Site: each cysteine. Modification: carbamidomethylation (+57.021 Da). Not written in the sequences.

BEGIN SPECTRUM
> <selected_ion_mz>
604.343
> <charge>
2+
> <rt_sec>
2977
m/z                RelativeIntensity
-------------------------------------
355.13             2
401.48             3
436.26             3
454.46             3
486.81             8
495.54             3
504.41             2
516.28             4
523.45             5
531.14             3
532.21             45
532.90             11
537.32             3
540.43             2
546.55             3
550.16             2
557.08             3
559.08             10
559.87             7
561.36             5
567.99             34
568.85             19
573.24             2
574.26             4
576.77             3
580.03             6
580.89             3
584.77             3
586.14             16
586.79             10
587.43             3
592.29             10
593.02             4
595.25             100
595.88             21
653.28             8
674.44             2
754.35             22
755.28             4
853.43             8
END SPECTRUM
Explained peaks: 516.28: y4 | 653.28: y5 | 754.35: y6 | 853.43: y7 | 532.21: y9^2 | 355.13: b4 | 436.26: b5-H2O | 537.32: b6-H2O | 595.25: parent-H2O^2 | 755.28: y6 13C
Proposed sequence: GSPLVTHDLLR 99%
Modified residues: none
Formula: C53H90N16O16
Share of listed intensity explained: 48%
Source protein: E3 ubiquitin-protein ligase HECTD1 (Hectd1, Q69ZR2)
Taxon: Mus musculus
Precursor neutral mass: 1206.671 Da
Order not fixed by the main ion series: G1-S2, P3-L4, D8-R11

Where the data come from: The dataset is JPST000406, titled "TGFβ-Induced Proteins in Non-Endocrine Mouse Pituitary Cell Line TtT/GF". Species sampled: Mus musculus. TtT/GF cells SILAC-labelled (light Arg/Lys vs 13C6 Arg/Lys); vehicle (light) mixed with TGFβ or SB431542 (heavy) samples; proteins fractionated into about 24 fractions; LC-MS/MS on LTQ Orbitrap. Sample details: strain: TtT/GF; material: cultured cells; silac mix: vehicle (light) and SB431542 TGFβ receptor I inhibitor (heavy); fraction: fraction 16. The protein sample was treated with trypsin for digestion. The measurements were made on LTQ Orbitrap. The fragment scans are low resolution (about ±0.5 m/z).